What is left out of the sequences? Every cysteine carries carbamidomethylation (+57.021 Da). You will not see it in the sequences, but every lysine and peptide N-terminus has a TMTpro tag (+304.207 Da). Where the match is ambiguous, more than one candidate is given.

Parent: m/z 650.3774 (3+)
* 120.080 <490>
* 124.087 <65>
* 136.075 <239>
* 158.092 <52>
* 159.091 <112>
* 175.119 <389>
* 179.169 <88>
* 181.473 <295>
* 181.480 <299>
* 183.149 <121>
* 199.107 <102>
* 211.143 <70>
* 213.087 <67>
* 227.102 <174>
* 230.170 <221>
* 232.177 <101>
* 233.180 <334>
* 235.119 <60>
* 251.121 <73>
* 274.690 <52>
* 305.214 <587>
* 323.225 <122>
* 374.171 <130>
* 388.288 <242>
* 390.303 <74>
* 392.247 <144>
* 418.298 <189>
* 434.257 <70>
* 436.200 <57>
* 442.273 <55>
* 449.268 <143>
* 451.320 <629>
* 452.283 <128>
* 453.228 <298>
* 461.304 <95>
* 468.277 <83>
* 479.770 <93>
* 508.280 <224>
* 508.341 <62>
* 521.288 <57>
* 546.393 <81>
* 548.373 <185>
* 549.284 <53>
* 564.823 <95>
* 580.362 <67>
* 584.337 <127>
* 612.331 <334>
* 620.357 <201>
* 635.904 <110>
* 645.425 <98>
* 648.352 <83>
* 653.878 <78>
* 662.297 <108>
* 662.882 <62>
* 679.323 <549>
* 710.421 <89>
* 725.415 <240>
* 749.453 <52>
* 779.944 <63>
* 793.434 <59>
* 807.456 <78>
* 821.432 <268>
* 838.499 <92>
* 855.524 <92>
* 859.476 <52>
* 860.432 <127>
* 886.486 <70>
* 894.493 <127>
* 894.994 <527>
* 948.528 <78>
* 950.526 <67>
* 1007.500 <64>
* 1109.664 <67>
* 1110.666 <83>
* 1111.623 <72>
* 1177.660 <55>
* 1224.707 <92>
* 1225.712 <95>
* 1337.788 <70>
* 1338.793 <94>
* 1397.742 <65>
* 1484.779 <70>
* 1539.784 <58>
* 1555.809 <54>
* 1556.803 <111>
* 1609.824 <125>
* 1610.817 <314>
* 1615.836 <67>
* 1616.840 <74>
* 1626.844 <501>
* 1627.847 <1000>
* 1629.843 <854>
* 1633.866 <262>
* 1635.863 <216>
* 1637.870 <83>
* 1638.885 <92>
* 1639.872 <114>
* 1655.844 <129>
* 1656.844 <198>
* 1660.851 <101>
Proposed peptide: SGYLLKPEFMR, high
Modified residues: only the fixed ones
Formula: C78[13C]14H147N17[15N]4O22S
Precursor mass error: +0.1 ppm
Explained intensity: 28%
Backbone bonds with an ion: 8 of 10
Precursor neutral mass: 1948.110 Da
Ions assigned:
ion	m/z
intact tag	305.21
y5	679.32
immonium F	120.08
y1	175.12
b3	612.33
y3	453.23
b4	725.42
immonium Y	136.08
b1	392.25
b2	449.27
int(PEF)	374.17
a3	584.34
b6++	635.90
y5-NH3	662.30
y7 M+1	1225.71
y8 M+1	1338.79
b5	838.50
y7	1224.71
y6	1111.62
y8	1337.79
y3-NH3	436.20
y1-NH3	158.09

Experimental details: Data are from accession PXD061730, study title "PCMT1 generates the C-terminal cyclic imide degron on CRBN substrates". Species listed for the study: Homo sapiens and Mus musculus. Experimental condition: run type: fraction series; material: hippocampus; tmt channels: wild type and Crbn knockout mice (4 each); fraction: 10. Enzyme: trypsin. Setup: Orbitrap Eclipse, HCD.